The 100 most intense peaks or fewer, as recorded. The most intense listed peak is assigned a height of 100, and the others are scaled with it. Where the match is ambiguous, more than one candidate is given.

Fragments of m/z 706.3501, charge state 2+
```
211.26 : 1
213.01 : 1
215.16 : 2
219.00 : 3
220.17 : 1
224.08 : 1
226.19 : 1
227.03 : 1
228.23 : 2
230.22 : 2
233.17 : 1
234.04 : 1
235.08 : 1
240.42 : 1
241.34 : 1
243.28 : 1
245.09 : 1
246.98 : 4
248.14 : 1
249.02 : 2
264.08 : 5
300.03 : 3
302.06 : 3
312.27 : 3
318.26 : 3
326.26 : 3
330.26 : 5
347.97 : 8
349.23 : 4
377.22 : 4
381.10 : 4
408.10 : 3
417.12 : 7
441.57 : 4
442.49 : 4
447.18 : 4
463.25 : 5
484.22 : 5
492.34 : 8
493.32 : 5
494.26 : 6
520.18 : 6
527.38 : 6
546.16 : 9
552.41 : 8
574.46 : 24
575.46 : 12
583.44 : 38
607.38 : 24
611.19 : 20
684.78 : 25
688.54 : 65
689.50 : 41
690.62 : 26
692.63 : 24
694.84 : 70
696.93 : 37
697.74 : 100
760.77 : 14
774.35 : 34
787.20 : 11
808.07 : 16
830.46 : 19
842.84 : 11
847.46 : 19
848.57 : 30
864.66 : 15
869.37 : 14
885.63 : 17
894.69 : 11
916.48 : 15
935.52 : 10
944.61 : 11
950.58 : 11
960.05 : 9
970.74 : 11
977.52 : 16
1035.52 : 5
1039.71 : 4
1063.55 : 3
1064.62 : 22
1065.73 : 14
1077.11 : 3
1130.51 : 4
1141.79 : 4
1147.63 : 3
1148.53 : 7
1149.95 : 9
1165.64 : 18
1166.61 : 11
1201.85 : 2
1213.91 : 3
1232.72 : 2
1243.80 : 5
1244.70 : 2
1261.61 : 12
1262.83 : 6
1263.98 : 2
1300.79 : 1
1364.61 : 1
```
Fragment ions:
  377.22 y3
  492.34 y4
  607.38 y5
  848.57 y7
  977.52 y8
  1064.62 y9
  1165.64 y10
  583.44 y10++
  246.98 b2
  1035.52 b9
  1148.53 b10
  1261.61 b11
  830.46 y7-H2O
  1147.63 y10-H2O
  574.46 y10-H2O++
  330.26 b3-H2O
  417.12 b4-H2O
  546.16 b5-H2O
  1130.51 b10-H2O
  697.74 prec-H2O++
  1065.73 y9 isotope
  1166.61 y10 isotope
Proposed sequence: DMTSEQLDDILK[+4.0251], probability 99%
PTMs: a SILAC label on K12; Theoretical neutral mass: 1410.6850 Da; Precursor mass error: +0.4 ppm; Intensity explained: 35%; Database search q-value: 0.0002; Precursor neutral mass: 1410.686 Da; Order not fixed by the main ion series: D1-M2, Q6-L7

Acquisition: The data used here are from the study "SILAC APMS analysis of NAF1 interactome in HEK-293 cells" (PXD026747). The biological material was derived from Homo sapiens. Sample conditions: strain: Flp-In T-REx 293; material: cells; time: 3 h induction. Proteins were digested with trypsin. What were the spectra measured on? LTQ Orbitrap Elite. MS2 resolution: low (0.5 m/z tolerance).